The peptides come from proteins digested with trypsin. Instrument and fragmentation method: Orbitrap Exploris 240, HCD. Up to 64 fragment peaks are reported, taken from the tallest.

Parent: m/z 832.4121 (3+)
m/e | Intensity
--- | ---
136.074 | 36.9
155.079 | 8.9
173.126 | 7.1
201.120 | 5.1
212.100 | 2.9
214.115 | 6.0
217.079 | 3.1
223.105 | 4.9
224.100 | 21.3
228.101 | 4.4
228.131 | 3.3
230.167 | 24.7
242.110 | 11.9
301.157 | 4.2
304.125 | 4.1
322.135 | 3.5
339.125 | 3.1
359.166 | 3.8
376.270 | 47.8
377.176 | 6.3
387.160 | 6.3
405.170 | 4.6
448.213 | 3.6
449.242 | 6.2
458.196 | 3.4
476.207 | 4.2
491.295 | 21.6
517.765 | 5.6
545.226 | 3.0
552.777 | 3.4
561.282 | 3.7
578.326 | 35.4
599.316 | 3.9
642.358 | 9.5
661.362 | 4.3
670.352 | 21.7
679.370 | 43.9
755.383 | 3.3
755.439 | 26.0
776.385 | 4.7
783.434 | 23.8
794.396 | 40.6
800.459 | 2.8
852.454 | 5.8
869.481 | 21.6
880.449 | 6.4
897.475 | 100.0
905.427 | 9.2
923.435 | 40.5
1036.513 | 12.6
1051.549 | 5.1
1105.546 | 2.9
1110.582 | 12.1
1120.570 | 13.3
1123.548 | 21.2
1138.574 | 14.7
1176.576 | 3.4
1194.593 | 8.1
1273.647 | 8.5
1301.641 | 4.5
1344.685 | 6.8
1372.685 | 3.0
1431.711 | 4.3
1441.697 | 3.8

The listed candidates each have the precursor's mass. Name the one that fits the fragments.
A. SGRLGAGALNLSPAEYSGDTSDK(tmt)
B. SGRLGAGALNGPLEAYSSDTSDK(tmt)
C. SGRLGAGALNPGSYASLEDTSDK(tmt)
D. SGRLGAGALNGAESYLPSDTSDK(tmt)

Which one? C, SGRLGAGALNPGSYASLEDTSDK(tmt). Matches among the b and y ions: 11 for A, 12 for B, 18 for C and 11 for D.

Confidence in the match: 99%
Peak annotations:
136.074 Imm-Y
155.079 int(PG)
173.126 int(SL-CO)
201.120 int(SL)
212.100 int(NP)
217.079 int(DT)
224.100 int(PGS-H2O)
228.131 int(LN)
230.167 intact tag
242.110 int(PGS)
301.157 b3
304.125 int(SYA-H2O)
322.135 int(SYA)
376.270 y1
405.170 int(PGSY)
449.242 b10++
476.207 int(PGSYA)
491.295 y2
517.765 b12-NH3++
561.282 b13-NH3++
578.326 y3
599.316 b7
642.358 a8
661.362 y4-H2O
670.352 b8
679.370 y4
755.439 a9
776.385 y5-H2O
783.434 b9
794.396 y5
869.481 a10
880.449 b10-NH3
897.475 b10
905.427 y6-H2O
923.435 y6
1036.513 y7
1051.549 b12
1105.546 y8-H2O
1110.582 a13
1120.570 b13-H2O
1123.548 y8
1138.574 b13
1176.576 y9-H2O
1194.593 y9
1273.647 a14
1301.641 b14
1344.685 a15
1372.685 b15
1441.697 b16-H2O